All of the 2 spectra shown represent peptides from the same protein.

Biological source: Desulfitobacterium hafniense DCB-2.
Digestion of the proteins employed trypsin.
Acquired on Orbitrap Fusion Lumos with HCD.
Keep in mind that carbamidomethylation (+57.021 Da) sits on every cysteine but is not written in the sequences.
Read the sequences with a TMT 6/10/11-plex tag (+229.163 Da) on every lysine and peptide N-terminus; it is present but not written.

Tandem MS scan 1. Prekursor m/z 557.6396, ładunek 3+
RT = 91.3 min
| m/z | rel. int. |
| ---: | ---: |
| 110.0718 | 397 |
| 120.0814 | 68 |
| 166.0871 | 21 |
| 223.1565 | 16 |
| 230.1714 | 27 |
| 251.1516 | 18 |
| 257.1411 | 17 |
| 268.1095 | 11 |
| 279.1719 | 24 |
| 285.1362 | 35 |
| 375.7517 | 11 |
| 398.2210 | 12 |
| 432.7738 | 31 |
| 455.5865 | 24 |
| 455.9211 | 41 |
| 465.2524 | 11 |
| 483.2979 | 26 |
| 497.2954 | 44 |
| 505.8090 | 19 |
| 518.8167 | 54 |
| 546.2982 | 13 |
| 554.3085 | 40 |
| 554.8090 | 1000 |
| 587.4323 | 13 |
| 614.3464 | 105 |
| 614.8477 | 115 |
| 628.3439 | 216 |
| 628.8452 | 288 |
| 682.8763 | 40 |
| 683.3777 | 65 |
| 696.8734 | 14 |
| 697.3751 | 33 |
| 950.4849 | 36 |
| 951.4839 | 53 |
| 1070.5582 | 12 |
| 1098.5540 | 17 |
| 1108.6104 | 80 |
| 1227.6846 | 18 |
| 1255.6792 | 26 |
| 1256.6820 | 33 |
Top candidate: KYNEDFHLF, 0.99
Identified fragments: 166.0871 -> y1 +F, 279.1719 -> y2 +L, 587.4323 -> b1 +K, 375.7517 -> b2²⁺ +Y, 432.7738 -> b3²⁺ +N, 497.2954 -> b4²⁺ +E, 1108.6104 -> b5 +D, 554.8090 -> b5²⁺, 1255.6792 -> b6 +F, 628.3439 -> b6²⁺, 696.8734 -> b7²⁺ +H, 398.2210 -> y3-H2O, 546.2982 -> b5-NH3²⁺, 1227.6846 -> a6, 223.1565 -> int. HL-CO, 251.1516 -> int. HL, 257.1411 -> int. FH-CO, 285.1362 -> int. FH, 110.0718 -> imm(H), 120.0814 -> imm(F), 230.1714 -> whole tag, 628.8452 -> b6²⁺ isotope, 1256.6820 -> b6 isotope

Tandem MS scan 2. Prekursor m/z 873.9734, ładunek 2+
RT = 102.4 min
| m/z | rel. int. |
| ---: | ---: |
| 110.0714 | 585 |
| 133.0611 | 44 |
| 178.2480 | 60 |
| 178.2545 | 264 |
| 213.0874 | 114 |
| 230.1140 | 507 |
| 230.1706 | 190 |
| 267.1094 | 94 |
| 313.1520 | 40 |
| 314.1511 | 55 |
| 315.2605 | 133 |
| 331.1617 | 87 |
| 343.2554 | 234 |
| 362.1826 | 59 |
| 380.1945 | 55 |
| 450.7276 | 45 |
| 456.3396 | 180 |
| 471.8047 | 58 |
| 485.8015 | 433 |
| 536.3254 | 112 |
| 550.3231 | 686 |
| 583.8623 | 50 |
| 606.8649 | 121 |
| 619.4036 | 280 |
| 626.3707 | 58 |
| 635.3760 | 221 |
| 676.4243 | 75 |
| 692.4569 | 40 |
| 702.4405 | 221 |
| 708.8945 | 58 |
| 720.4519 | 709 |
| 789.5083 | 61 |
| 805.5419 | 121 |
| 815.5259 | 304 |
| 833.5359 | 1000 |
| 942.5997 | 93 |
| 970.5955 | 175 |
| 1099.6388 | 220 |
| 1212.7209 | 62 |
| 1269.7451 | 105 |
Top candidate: IIYTLHELGM[+15.9949]TPN, 0.99
Identified fragments: 133.0611 -> y1 +N, 230.1140 -> y2 +P, 331.1617 -> y3 +T, 343.2554 -> b1 +I, 456.3396 -> b2 +I, 619.4036 -> b3 +Y, 720.4519 -> b4 +T, 833.5359 -> b5 +L, 970.5955 -> b6 +H, 485.8015 -> b6²⁺, 1099.6388 -> b7 +E, 550.3231 -> b7²⁺, 1212.7209 -> b8 +L, 606.8649 -> b8²⁺, 1269.7451 -> b9 +G, 635.3760 -> b9²⁺, 708.8945 -> b10²⁺ +M[+15.9949], 213.0874 -> y2-NH3, 313.1520 -> y3-H2O, 702.4405 -> b4-H2O, 815.5259 -> b5-H2O, 626.3707 -> b9-H2O²⁺, 315.2605 -> a1, 692.4569 -> a4, 805.5419 -> a5, 942.5997 -> a6, 267.1094 -> int. HE, 362.1826 -> int. LHE-H2O, 380.1945 -> int. LHE, 110.0714 -> imm(H), 230.1706 -> whole tag

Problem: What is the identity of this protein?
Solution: DNA gyrase subunit A (gyrA, B8FXX1).

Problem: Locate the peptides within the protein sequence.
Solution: IIYTLHELGMTPN (50-62), KYNEDFHLF (608-616).

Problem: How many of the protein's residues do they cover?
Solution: The protein has 828 residues and they cover 22 of them (3%).